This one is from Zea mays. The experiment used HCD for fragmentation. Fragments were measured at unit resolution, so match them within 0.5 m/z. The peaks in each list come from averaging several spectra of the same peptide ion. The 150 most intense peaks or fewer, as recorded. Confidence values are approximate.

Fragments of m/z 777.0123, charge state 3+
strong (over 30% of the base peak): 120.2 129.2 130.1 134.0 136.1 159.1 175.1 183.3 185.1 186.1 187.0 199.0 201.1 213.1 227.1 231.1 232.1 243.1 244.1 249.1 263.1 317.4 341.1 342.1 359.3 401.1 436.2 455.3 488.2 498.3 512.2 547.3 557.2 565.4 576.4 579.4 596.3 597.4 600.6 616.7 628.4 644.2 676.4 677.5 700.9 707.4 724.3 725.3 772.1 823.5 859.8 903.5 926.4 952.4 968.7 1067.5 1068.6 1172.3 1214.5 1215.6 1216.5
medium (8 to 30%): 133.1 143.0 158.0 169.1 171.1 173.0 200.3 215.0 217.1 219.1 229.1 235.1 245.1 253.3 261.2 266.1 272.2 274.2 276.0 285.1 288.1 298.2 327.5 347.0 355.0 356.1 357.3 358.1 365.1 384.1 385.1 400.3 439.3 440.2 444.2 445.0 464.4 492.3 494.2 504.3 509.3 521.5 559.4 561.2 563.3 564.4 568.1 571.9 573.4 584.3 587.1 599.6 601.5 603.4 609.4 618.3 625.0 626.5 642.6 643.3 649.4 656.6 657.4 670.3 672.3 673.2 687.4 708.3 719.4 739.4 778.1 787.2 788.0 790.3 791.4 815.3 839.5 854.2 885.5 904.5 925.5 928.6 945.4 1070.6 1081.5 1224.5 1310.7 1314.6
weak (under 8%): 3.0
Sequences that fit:
- DAC[Carbamidomethyl]DEAGALLVFDEVQC[Carbamidomethyl]GFGR (firm, 99%)
Elemental formula: C98H149N27O35S2 | Calculated monoisotopic mass: 2328.0151 Da | Backbone bonds with an ion: 11 of 20 | Order not shown by the fragments: D1-A8, G18-F19
Peaks accounted for: 120.2 F immonium, 159.1 a2, 169.1 b2-H2O, 175.1 y1, 232.1 y2, 436.2 y4, 596.3 y5, 644.2 b6-H2O, 657.4 y11 2+, 724.3 y6, 725.3 y6 M+1, 790.3 b8, 823.5 y7, 952.4 y8, 1067.5 y9, 1068.6 y9 M+1, 1214.5 y10, 1215.6 y10 M+1